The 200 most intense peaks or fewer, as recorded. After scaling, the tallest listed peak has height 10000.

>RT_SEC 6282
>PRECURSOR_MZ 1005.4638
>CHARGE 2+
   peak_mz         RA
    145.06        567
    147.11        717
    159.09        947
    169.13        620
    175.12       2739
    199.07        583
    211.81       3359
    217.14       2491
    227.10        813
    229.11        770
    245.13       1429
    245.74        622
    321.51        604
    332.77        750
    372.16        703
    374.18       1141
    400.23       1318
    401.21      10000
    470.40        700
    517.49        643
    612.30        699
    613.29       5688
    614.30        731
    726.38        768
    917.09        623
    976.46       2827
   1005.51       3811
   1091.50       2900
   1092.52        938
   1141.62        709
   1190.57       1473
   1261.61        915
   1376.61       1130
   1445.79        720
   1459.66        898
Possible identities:
1. IMELM[Oxidation]DAVDSYIPDPQ[Deamidated]R | 0.95
Chemical formula: C86H136N20O31S2; Monoisotopic mass: 2008.9122 Da; Explained intensity: 65%; Cleavages seen: 11 of 16
Fragment ions:
mz,ion
175.12,y1
217.14,a2
227.10,internal PQ[Deamidated]
245.13,b2
374.18,b3
401.21,y3
613.29,y5
614.30,y5 iso1
726.38,y6
976.46,y8
1091.50,y9
1092.52,y9 iso1
1190.57,y10
1261.61,y11
1376.61,y12
1459.66,y13-CH4SO

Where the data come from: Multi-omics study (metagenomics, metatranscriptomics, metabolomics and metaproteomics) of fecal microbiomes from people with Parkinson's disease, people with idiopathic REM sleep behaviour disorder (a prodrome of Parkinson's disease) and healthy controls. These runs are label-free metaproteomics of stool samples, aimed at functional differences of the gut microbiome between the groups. Fecal proteins reduced (DTT), alkylated (iodoacetamide), SP3 bead clean-up, trypsin digestion, two peptide elution fractions; nanoLC on Acclaim PepMap C18 coupled via TriVersa NanoMate to Q Exactive HF, full MS 350-1550 m/z at 120,000 resolution, label-free. Sample details: organism: human gut metagenome; material: feces. The protein sample was treated with trypsin for digestion. Spectra from Q Exactive HF.